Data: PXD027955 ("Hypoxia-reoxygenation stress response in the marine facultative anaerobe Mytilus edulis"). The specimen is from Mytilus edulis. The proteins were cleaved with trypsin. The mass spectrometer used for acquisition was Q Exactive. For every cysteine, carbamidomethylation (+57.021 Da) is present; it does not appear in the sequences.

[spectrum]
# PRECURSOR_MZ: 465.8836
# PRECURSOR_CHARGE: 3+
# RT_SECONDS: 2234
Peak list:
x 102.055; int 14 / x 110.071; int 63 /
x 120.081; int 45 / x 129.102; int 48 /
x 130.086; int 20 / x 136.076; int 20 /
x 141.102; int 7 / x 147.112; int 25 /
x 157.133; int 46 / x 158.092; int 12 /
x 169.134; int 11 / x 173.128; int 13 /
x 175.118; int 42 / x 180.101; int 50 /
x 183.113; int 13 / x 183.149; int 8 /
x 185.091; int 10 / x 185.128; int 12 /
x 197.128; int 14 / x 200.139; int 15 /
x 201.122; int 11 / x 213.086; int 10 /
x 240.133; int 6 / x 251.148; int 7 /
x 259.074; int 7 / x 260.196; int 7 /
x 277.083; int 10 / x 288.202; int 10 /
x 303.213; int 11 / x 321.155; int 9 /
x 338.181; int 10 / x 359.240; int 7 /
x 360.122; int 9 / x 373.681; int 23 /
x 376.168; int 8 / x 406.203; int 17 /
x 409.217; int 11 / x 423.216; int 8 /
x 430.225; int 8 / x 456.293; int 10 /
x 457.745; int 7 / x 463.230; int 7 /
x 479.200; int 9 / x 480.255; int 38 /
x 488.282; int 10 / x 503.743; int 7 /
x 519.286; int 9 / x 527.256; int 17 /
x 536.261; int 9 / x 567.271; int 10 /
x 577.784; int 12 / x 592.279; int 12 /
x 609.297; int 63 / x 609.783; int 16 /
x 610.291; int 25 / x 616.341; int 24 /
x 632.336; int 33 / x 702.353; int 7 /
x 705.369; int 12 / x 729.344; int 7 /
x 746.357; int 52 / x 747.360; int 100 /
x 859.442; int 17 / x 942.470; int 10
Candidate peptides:
1) LM[+15.9949]EM[+15.9949]IHEAAYR | 99%
PTMs: oxidation on M2 and oxidation on M4
Monoisotopic mass: 1394.6323 Da
Mass error: -2.4 ppm
Share of listed intensity explained: 36%
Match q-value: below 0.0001
Protein: QCR2 (MEDL_49481, A0A8S3U2W9)
Protein positions: 176-186
Protein's organism: Mytilus edulis
Measured neutral mass: 1394.629 Da
Residues whose order the peaks leave open: L1-E3
Assignments:
imm H 110.07
y5 609.30
y6 746.36
y1 175.12
y4 480.26
y6(2+) 373.68
imm Y 136.08
y7 859.44
imm E 102.06
b2-CH4SO 197.13
y5-NH3 592.28
y1-NH3 158.09
y3 409.22
y8-CH4SO 942.47
y2 338.18
y2-NH3 321.16
y7(2+) 430.23
y4-NH3 463.23
y8(2+) 503.74